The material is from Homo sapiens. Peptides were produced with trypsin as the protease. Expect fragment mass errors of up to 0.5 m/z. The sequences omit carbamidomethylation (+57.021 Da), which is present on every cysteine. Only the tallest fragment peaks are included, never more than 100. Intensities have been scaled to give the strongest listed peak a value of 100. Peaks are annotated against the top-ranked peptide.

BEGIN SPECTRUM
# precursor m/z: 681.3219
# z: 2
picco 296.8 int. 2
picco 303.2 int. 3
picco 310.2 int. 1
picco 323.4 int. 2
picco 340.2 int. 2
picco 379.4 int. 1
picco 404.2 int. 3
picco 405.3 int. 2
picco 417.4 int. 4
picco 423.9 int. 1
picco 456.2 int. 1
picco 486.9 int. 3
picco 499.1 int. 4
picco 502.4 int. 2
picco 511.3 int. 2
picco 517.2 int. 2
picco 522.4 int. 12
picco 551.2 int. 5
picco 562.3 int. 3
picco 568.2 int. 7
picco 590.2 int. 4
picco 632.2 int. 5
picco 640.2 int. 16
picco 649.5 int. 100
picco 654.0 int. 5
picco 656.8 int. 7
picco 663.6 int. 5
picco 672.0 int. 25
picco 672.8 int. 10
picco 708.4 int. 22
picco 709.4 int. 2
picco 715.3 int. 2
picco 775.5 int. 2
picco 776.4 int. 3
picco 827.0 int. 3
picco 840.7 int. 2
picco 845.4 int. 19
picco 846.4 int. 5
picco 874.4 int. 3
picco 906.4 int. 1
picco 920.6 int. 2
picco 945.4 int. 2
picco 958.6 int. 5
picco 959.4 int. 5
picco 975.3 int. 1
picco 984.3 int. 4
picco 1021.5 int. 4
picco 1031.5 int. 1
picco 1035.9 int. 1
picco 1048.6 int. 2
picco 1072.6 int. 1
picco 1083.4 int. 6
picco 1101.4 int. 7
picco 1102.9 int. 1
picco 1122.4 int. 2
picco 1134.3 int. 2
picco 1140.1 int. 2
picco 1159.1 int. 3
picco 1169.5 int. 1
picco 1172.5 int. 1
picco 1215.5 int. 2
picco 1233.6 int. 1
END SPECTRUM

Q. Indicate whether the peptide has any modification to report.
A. Yes. The peptide carries the following: oxidation on M2 and methylation on E3.

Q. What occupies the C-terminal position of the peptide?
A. Lysine (K).

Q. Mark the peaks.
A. 522.4: y6; 708.4: y8 +GE; 845.4: y9 +H; 958.6: y10 +L; 1101.4: y11 +E[Methyl]; 551.2: y11²⁺; 404.2: b3 +LM[Oxidation]E[Methyl]; 984.3: b9; 1215.5: b12 +SSG; 1083.4: y11-H2O; 672.0: precursor-H2O²⁺; 709.4: y8 isotope; 846.4: y9 isotope

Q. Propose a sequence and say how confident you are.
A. LM[Oxidation]E[Methyl]LHGEGSSSGK - 0.90